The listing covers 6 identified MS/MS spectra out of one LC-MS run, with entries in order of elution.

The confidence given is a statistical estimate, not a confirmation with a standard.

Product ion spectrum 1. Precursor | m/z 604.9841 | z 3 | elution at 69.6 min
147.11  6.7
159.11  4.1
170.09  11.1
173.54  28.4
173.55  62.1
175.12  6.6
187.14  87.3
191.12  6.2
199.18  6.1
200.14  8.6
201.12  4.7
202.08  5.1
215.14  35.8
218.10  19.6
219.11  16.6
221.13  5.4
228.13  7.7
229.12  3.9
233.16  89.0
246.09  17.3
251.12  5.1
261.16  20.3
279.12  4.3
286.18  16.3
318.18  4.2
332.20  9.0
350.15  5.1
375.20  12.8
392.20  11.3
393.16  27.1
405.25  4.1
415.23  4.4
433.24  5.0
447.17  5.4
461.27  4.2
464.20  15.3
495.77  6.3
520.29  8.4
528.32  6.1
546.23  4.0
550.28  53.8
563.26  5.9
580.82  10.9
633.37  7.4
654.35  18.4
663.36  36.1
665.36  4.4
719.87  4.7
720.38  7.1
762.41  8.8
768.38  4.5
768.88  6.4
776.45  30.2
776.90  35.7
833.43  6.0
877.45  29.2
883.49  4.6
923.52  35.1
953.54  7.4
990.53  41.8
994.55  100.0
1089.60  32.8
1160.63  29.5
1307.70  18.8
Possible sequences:
1. FINMFAVLDELKNMK (99%)
Formula: C83H133N19O22S2
Residues the ladder does not order: N13-M14
Peak assignments:
147.11	y1
233.16	a2
261.16	b2
318.18	FAV internal
350.15	MFA internal
375.20	b3
392.20	y3
393.16	NMF internal
464.20	NMFA internal
495.77	y8++
520.29	y4
580.82	y10++
633.37	y5
654.35	y11++
719.87	y12++
720.38	y12++ isotope
762.41	y6
768.38	y13-NH3++
768.88	y13-NH3++ isotope
776.90	y13++
833.43	y14++
877.45	y7
990.53	y8
1089.60	y9
1160.63	y10
1307.70	y11
Likely co-fragmented peptide: TIAFLLPMFR/2 at m/z 604.85, with y1 175.12, b2 215.14, b3 286.18, b4 433.24, y4 550.28, y5 663.36, y6 776.45, y7 923.52, y8 994.55

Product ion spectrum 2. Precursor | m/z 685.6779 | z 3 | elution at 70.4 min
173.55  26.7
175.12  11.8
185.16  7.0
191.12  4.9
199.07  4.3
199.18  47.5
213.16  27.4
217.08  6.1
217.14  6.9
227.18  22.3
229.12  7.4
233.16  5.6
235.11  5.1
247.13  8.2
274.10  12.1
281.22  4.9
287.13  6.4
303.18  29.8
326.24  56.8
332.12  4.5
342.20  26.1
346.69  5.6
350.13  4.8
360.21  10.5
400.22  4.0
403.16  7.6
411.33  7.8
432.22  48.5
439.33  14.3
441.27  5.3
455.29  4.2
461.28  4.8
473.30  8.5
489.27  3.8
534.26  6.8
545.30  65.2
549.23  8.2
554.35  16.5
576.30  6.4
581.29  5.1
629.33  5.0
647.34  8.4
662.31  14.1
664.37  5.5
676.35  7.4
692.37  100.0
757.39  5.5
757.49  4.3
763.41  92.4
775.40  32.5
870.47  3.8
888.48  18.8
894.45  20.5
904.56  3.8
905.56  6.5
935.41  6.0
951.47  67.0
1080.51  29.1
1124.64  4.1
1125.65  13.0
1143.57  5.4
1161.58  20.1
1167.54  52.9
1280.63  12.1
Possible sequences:
1. LIDFSAQISEGMAFIEQR (99%)
Formula: C91H143N23O29S
Residues the ladder does not order: none
Peak assignments:
175.12	y1
199.07	SE-H2O internal
199.18	a2
217.08	SE internal
227.18	b2
229.12	ID internal
235.11	FS internal
274.10	SEG internal
287.13	SAQ internal
303.18	y2
332.12	DFS-H2O internal
342.20	b3
346.69	y5++
350.13	DFS internal
400.22	SAQI internal
432.22	y3
461.28	a4
489.27	b4
545.30	y4
576.30	b5
629.33	b6-H2O
647.34	b6
692.37	y5
757.39	b7-H2O
763.41	y6
775.40	b7
870.47	b8-H2O
888.48	b8
894.45	y7
951.47	y8
1080.51	y9
1143.57	b11-H2O
1161.58	b11
1167.54	y10
1280.63	y11

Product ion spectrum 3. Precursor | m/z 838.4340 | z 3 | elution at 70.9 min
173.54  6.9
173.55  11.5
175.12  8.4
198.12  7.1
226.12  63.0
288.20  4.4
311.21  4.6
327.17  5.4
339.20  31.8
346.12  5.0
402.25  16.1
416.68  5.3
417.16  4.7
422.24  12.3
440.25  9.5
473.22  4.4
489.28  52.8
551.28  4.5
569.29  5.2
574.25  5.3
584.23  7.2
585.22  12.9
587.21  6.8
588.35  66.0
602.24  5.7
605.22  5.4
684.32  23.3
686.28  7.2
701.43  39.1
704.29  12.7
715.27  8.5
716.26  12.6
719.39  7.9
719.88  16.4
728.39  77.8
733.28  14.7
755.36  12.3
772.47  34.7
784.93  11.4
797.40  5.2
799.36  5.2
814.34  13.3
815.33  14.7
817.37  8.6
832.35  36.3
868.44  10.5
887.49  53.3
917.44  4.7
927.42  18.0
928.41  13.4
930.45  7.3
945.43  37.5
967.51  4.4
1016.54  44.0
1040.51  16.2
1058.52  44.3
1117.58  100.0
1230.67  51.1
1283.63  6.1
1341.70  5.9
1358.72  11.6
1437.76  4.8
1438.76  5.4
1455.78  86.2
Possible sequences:
1. QSGVDDMVLLPQITEDAIVSNLR (99%)
Formula: C107H181N29O38S
Residues the ladder does not order: Q1-D6
Peak assignments:
175.12	y1
198.12	PQ-CO internal
226.12	PQ internal
288.20	y2
339.20	LPQ internal
346.12	TED internal
402.25	y3
417.16	TEDA internal
440.25	PQIT internal
489.28	y4
569.29	PQITE internal
584.23	b6-H2O
585.22	b6-NH3
588.35	y5
602.24	b6
684.32	PQITED internal
701.43	y6
715.27	b7-H2O
716.26	b7-NH3
719.39	y13-H2O++
719.88	y13-NH3++
728.39	y13++
733.28	b7
772.47	y7
784.93	y14++
814.34	b8-H2O
815.33	b8-NH3
832.35	b8
887.49	y8
917.44	a9
927.42	b9-H2O
928.41	b9-NH3
945.43	b9
1016.54	y9
1040.51	b10-H2O
1058.52	b10
1117.58	y10
1230.67	y11
1283.63	b12
1341.70	y12-NH3
1358.72	y12
1437.76	y13-H2O
1438.76	y13-NH3
1455.78	y13

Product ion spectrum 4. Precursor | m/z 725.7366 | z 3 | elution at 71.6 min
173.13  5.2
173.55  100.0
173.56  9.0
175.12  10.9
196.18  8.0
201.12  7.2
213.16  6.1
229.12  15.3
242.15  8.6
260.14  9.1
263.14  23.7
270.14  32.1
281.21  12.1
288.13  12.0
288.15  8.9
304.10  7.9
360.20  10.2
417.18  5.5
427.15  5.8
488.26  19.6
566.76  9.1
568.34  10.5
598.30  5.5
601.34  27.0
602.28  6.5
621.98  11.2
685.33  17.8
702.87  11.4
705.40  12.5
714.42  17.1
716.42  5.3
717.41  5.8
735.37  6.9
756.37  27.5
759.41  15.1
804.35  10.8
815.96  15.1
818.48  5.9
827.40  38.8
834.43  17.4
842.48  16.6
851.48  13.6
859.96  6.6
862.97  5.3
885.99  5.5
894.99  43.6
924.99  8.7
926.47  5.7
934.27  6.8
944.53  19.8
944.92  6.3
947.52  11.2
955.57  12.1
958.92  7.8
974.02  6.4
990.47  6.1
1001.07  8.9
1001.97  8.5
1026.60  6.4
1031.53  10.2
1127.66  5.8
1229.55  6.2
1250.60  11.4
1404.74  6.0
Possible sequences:
1. SSLVSALLGEMEKLEGVVSVK (90%)
Formula: C95H167N23O32S
Residues the ladder does not order: G9-L14, E15-K21
Peak assignments:
270.14	b3-H2O
288.15	b3
702.87	y13++
717.41	y7
759.41	y14++
815.96	y15++
851.48	y16++
885.99	y17-H2O++
894.99	y17++
944.53	y18++
1001.07	y19++
1404.74	y13
Likely co-fragmented peptide: TWWNQFSVTALQLLQANR/3 at m/z 726.05, with y1 175.12, b2 288.13, y3 360.20, y4 488.26, y5 601.34, y6 714.42, y7 842.48, y8 955.57, y9 1026.60, y10 1127.66

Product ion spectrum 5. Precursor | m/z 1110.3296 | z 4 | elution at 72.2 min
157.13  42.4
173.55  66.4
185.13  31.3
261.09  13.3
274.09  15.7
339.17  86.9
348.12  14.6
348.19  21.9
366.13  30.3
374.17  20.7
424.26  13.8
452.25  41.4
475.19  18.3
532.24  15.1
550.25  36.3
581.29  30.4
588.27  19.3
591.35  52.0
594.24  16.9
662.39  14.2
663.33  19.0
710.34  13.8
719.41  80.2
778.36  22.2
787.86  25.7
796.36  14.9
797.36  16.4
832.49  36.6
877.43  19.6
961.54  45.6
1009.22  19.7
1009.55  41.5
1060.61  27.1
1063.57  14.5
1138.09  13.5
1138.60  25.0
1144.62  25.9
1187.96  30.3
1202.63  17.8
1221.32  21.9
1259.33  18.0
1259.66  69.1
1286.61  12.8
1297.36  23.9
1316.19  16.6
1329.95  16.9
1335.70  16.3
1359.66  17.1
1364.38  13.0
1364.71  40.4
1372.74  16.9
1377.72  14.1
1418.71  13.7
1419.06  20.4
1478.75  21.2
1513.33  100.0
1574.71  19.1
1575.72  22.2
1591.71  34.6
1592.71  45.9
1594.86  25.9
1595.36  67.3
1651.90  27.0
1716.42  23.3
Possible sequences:
1. ALYSDIDVMELYPALLVEKPRPDAIFGETMVELGAPFSLK (90%)
Formula: C205H321N45O60S2
Residues the ladder does not order: A1-L2, S4-D5, M9-L11, P13-L15, V17-K19, P20-F26, G27-M30, P36-F37, S38-K40
Peak assignments:
157.13	a2
185.13	b2
261.09	ME internal
348.12	YSD-H2O internal
348.19	b3
366.13	YSD internal
374.17	MEL internal
475.19	DVME internal
532.24	b5-H2O
550.25	b5
591.35	y5
662.39	y6
663.33	b6
719.41	y7
778.36	b7
832.49	y8
877.43	b8
961.54	y9
1009.22	y28+++
1009.55	y28+++ isotope
1060.61	y10
1063.57	y29+++
1138.09	y21++
1138.60	y21++ isotope
1187.96	y32+++
1259.33	y34+++
1259.66	y34+++ isotope
1316.19	y24++
1364.38	y37+++
1364.71	b37+++
1372.74	y25++
1478.75	y14
1513.33	y28++
1594.86	y29++
1595.36	y29++ isotope

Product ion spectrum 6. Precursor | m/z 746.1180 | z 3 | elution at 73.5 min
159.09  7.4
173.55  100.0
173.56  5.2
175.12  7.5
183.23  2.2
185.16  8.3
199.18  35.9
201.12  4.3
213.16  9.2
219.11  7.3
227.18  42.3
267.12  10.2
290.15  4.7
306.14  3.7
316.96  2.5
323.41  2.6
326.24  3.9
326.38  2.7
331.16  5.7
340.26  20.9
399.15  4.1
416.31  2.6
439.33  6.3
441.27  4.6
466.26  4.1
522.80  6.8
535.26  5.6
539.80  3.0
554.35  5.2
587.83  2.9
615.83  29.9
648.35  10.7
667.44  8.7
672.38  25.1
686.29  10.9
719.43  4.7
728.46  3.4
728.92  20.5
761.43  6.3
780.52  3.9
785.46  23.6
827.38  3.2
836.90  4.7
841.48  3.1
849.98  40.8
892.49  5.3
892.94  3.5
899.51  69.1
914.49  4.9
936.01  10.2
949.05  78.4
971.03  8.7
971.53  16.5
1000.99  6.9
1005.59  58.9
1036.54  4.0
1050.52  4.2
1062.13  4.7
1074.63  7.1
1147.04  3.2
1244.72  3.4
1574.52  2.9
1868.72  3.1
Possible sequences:
1. LLIVVELLLGEIPDRLQFR (99%)
Formula: C105H178N26O27
Residues the ladder does not order: G10-E11, P13-D14, R15-F18
Peak assignments:
175.12	y1
185.16	IV-CO internal
199.18	a2
213.16	IV internal
227.18	b2
326.24	LIV internal
340.26	b3
439.33	b4
441.27	IVVE internal
466.26	y7++
522.80	y8++
615.83	y10++
667.44	b6
672.38	y11++
719.43	y5
728.92	y12++
780.52	b7
785.46	y13++
849.98	y14++
899.51	y15++
914.49	y7-NH3
949.05	y16++
1005.59	y17++
1062.13	y18++

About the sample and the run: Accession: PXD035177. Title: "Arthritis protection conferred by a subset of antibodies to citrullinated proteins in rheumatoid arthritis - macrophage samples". In terms of species, the sample is from Mus musculus. Experimental condition: material: macrophage protein extract; treatment: LPS stimulation overnight; dose: 500 ng/ml LPS; extract: immunoprecipitation with biotinylated monoclonal antibody. Proteolysis: trypsin. Mass spectrometer Orbitrap Fusion Lumos, fragmentation HCD.